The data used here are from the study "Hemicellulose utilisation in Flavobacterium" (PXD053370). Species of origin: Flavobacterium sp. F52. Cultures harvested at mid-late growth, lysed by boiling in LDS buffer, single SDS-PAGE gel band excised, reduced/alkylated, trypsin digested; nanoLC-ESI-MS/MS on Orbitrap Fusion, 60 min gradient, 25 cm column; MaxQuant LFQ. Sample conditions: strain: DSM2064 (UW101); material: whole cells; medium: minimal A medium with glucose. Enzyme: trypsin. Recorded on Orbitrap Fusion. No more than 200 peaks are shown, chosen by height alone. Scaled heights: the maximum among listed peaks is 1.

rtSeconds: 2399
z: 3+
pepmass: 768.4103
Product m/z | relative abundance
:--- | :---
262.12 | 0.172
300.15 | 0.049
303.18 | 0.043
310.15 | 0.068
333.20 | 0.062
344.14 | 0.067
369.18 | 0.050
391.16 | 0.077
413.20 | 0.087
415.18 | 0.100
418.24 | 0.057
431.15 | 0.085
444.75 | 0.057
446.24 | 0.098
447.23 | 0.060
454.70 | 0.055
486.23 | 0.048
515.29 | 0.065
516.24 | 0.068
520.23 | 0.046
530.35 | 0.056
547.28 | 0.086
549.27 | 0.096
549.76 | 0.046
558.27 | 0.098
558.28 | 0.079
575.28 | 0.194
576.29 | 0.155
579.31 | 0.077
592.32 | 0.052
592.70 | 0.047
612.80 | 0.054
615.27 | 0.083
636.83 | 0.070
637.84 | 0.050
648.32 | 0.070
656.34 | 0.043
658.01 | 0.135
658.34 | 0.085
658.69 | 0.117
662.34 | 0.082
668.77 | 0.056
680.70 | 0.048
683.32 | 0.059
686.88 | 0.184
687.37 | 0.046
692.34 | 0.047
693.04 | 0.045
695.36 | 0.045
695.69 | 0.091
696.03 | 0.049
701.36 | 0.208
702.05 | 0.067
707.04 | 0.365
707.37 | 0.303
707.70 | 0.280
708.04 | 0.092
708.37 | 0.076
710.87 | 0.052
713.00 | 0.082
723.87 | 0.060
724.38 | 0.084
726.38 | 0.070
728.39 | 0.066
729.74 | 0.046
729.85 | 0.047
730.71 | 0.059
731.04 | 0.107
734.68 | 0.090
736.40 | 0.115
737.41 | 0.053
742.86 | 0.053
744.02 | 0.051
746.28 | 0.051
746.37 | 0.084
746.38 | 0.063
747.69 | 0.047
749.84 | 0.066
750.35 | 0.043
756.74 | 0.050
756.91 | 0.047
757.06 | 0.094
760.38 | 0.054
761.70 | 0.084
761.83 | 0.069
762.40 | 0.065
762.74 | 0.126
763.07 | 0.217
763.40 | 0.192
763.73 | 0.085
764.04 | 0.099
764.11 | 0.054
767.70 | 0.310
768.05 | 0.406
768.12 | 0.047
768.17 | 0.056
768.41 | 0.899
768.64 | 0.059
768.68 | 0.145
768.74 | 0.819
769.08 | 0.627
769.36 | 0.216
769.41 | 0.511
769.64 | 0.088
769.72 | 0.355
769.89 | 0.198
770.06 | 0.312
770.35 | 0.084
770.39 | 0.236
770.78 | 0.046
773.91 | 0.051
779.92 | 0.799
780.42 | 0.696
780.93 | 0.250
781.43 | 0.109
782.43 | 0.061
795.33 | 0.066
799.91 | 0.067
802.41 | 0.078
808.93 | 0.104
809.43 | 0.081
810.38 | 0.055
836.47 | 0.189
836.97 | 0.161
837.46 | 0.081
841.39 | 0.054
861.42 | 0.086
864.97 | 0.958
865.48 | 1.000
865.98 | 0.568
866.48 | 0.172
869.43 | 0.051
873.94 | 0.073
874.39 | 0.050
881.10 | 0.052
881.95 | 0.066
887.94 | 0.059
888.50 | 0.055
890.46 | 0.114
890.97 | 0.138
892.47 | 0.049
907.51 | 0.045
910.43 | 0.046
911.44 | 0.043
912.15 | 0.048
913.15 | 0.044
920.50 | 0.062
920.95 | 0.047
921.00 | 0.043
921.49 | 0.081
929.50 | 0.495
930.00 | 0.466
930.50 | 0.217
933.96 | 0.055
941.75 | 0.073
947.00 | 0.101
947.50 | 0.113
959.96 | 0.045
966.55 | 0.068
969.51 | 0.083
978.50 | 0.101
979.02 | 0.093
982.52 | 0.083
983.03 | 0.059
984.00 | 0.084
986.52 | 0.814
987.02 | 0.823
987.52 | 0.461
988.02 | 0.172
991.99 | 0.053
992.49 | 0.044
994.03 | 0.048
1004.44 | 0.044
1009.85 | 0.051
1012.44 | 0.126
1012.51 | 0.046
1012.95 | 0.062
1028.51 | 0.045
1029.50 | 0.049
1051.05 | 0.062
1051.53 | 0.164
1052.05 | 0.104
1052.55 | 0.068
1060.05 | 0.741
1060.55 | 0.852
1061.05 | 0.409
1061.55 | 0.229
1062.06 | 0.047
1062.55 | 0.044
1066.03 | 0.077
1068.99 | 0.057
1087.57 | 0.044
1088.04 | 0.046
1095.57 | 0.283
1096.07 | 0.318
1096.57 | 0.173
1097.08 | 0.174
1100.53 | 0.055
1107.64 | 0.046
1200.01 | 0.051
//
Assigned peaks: 262.12 internal FN, 300.15 internal EGI, 391.16 internal FNE, 418.24 a4, 444.75 y7²⁺, 446.24 b4, 530.35 y4, 547.28 a5, 575.28 b5, 615.27 b6-NH3, 658.01 y17³⁺, 658.34 y17³⁺ iso1, 686.88 y11²⁺, 707.04 y18³⁺, 707.37 y18³⁺ iso1, 707.70 y18³⁺ iso2, 708.04 y18³⁺ iso3, 736.40 y12²⁺, 762.40 precursor-H2O³⁺, 762.74 precursor-NH3³⁺, 763.07 precursor-NH3³⁺ iso1, 768.41 precursor³⁺, 768.74 precursor³⁺ iso1, 769.08 precursor³⁺ iso2, 769.41 precursor³⁺ iso3, 779.92 y13²⁺, 780.42 y13²⁺ iso1, 780.93 y13²⁺ iso2, 781.43 y13²⁺ iso3, 836.47 y14²⁺, 836.97 y14²⁺ iso1, 864.97 y15²⁺, 865.48 y15²⁺ iso1, 865.98 y15²⁺ iso2, 866.48 y15²⁺ iso3, 888.50 y7, 920.50 y16-H2O²⁺, 921.00 y16-H2O²⁺ iso1, 929.50 y16²⁺, 930.00 y16²⁺ iso1, 930.50 y16²⁺ iso2, 986.52 y17²⁺, 987.02 y17²⁺ iso1, 987.52 y17²⁺ iso2, 988.02 y17²⁺ iso3, 1051.05 y18-H2O²⁺, 1051.53 y18-NH3²⁺, 1060.05 y18²⁺, 1060.55 y18²⁺ iso1, 1061.05 y18²⁺ iso2, 1061.55 y18²⁺ iso3, 1095.57 y19²⁺, 1096.07 y19²⁺ iso1, 1096.57 y19²⁺ iso2, 1097.08 y19²⁺ iso3
Ranking:
1. IAFNEGISVEELLDKDNLKR (0.99)
Modified residues: none; Chemical formula: C101H167N27O34; Monoisotopic mass: 2302.2169 Da; Error: -3.4 ppm; Order not fixed by the main ion series: E10-L13, D14-D16, N17-R20